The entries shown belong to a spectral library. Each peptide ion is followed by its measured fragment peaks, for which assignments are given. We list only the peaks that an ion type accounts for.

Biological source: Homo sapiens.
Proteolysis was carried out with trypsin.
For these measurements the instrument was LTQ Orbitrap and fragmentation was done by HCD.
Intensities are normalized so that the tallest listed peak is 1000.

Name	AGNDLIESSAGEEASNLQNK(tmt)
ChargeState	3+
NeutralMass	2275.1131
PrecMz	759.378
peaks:
peak_mz:1144.503 | rel:34 | ion:b12
peak_mz:1132.610 | rel:35 | ion:y8
peak_mz:1003.572 | rel:64 | ion:y7
peak_mz:986.544 | rel:53 | ion:y7-NH3
peak_mz:932.534 | rel:156 | ion:y6
peak_mz:915.508 | rel:83 | ion:y6-NH3
peak_mz:845.503 | rel:142 | ion:y5
peak_mz:828.477 | rel:69 | ion:y5-NH3
peak_mz:731.460 | rel:216 | ion:y4
peak_mz:714.431 | rel:36 | ion:y4-NH3
peak_mz:713.345 | rel:56 | ion:b7
peak_mz:696.321 | rel:42 | ion:b7-NH3
peak_mz:618.376 | rel:866 | ion:y3
peak_mz:601.350 | rel:305 | ion:y3-NH3
peak_mz:600.366 | rel:88 | ion:y3-H2O
peak_mz:584.302 | rel:74 | ion:b6
peak_mz:567.275 | rel:72 | ion:b6-NH3
peak_mz:556.308 | rel:55 | ion:a6
peak_mz:490.318 | rel:1000 | ion:y2
peak_mz:473.291 | rel:108 | ion:y2-NH3
peak_mz:471.219 | rel:144 | ion:b5
peak_mz:454.191 | rel:128 | ion:b5-NH3
peak_mz:453.209 | rel:66 | ion:b5-H2O
peak_mz:443.223 | rel:114 | ion:a5
peak_mz:387.150 | rel:74 | ion:AGEE internal
peak_mz:376.275 | rel:490 | ion:y1
peak_mz:358.135 | rel:187 | ion:b4
peak_mz:343.160 | rel:39 | ion:NDL internal
peak_mz:340.125 | rel:65 | ion:b4-H2O
peak_mz:316.113 | rel:78 | ion:GEE internal
peak_mz:315.166 | rel:47 | ion:SNL internal
peak_mz:287.099 | rel:68 | ion:GND internal
peak_mz:259.092 | rel:46 | ion:EE internal
peak_mz:258.108 | rel:39 | ion:AGE internal
peak_mz:243.109 | rel:68 | ion:b3
peak_mz:242.150 | rel:38 | ion:LQ internal
peak_mz:230.170 | rel:304 | ion:tag ion
peak_mz:230.077 | rel:58 | ion:ND internal
peak_mz:202.082 | rel:105 | ion:SN internal
peak_mz:187.071 | rel:91 | ion:GE internal
peak_mz:159.076 | rel:41 | ion:SA internal
peak_mz:102.055 | rel:72 | ion:E immonium
Estimated confidence: 99%

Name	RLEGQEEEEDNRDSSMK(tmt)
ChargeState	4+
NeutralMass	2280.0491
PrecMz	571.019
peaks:
peak_mz:971.439 | rel:78 | ion:b8
peak_mz:849.376 | rel:175 | ion:y12 2+
peak_mz:842.399 | rel:297 | ion:b7
peak_mz:840.376 | rel:76 | ion:y12-H2O 2+
peak_mz:814.403 | rel:134 | ion:a7
peak_mz:796.407 | rel:105 | ion:y5
peak_mz:784.856 | rel:309 | ion:y11 2+
peak_mz:775.850 | rel:160 | ion:y11-H2O 2+
peak_mz:720.334 | rel:856 | ion:y10 2+
peak_mz:713.356 | rel:656 | ion:b6
peak_mz:711.328 | rel:297 | ion:y10-H2O 2+
peak_mz:696.328 | rel:96 | ion:b6-NH3
peak_mz:685.362 | rel:311 | ion:a6
peak_mz:681.379 | rel:185 | ion:y4
peak_mz:655.812 | rel:674 | ion:y9 2+
peak_mz:646.806 | rel:146 | ion:y9-H2O 2+
peak_mz:594.347 | rel:188 | ion:y3
peak_mz:591.292 | rel:524 | ion:y8 2+
peak_mz:584.313 | rel:823 | ion:b5
peak_mz:556.319 | rel:251 | ion:a5
peak_mz:533.778 | rel:1000 | ion:y7 2+
peak_mz:524.773 | rel:66 | ion:y7-H2O 2+
peak_mz:507.316 | rel:365 | ion:y2
peak_mz:456.255 | rel:408 | ion:b4
peak_mz:438.244 | rel:86 | ion:b4-H2O
peak_mz:399.235 | rel:503 | ion:b3
peak_mz:376.275 | rel:830 | ion:y1
peak_mz:371.240 | rel:111 | ion:a3
peak_mz:270.192 | rel:261 | ion:b2
peak_mz:259.092 | rel:141 | ion:EE internal
peak_mz:241.082 | rel:400 | ion:EE-H2O internal
peak_mz:231.098 | rel:65 | ion:EE-CO internal
peak_mz:230.170 | rel:203 | ion:tag ion
peak_mz:186.087 | rel:67 | ion:GQ internal
peak_mz:104.053 | rel:68 | ion:M immonium
peak_mz:102.055 | rel:465 | ion:E immonium
Estimated confidence: 99%